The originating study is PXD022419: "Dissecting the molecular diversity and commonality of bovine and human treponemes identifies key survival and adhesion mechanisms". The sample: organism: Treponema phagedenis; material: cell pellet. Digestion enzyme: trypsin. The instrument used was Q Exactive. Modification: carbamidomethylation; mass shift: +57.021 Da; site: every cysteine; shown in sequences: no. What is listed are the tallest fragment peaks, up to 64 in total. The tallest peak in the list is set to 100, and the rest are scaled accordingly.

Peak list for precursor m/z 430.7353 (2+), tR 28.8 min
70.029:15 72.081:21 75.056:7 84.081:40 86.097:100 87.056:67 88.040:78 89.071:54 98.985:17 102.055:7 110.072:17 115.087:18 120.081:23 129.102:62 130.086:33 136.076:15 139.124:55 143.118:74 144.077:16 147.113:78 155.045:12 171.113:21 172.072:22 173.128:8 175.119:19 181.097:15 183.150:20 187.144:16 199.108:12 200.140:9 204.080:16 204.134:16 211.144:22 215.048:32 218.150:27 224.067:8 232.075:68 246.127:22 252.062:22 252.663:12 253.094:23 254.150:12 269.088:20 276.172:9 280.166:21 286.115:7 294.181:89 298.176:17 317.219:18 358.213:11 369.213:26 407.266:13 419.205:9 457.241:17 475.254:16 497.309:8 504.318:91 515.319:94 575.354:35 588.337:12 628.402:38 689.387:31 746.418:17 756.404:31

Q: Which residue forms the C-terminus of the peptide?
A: K, that is, lysine.

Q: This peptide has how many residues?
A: Residues: 8.

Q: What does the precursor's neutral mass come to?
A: 859.456 Da, where the mass equals 2 times (m/z − 1.00728).

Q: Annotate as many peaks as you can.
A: 147.113 y1 | 294.181 y2 | 407.266 y3 | 504.318 y4 | 252.663 y4^2 | 575.354 y5 | 746.418 y7 | 172.072 b2 | 286.115 b3 | 129.102 y1-H2O | 130.086 y1-NH3 | 276.172 y2-H2O | 155.045 b2-NH3 | 269.088 b3-NH3 | 87.056 a1 | 144.077 a2 | 358.213 int. PIF | 84.081 imm. K-NH3 | 86.097 imm. L/I | 120.081 imm. F

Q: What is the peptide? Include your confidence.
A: {"NGNAPIFK": "99%"}

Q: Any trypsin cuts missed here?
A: Zero.

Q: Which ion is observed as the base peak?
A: m/z 86.097 is identified as imm. L/I, representing the immonium ion of leucine or isoleucine.